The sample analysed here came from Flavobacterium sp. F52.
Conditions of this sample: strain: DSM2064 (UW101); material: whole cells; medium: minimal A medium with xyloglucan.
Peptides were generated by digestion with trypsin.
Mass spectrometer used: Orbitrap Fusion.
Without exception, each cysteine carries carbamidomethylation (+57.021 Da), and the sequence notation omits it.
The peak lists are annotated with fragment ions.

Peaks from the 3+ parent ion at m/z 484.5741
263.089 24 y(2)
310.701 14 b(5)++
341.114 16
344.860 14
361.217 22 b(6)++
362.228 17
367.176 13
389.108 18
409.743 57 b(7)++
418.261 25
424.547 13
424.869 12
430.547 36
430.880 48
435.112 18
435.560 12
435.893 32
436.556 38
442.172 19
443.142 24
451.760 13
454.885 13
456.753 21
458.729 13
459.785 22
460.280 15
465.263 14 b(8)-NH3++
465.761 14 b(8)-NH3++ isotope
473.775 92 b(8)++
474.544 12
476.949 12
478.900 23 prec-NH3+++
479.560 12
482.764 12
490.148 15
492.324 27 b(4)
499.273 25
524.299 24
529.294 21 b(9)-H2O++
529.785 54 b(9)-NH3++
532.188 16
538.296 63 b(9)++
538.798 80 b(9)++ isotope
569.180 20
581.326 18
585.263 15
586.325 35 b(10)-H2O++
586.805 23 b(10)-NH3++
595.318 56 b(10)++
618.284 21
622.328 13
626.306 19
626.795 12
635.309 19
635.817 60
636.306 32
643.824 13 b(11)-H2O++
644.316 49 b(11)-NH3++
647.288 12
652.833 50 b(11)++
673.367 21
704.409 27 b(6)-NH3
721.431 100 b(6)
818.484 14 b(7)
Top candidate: KLLHQTPQENDE
Probability: 99%
Modified residues: none; Formula: C61H98N18O23; Calculated mass: 1450.7052 Da; Mass error: -3.3 ppm; Matched intensity: 51%; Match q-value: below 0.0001; Precursor neutral mass: 1450.700 Da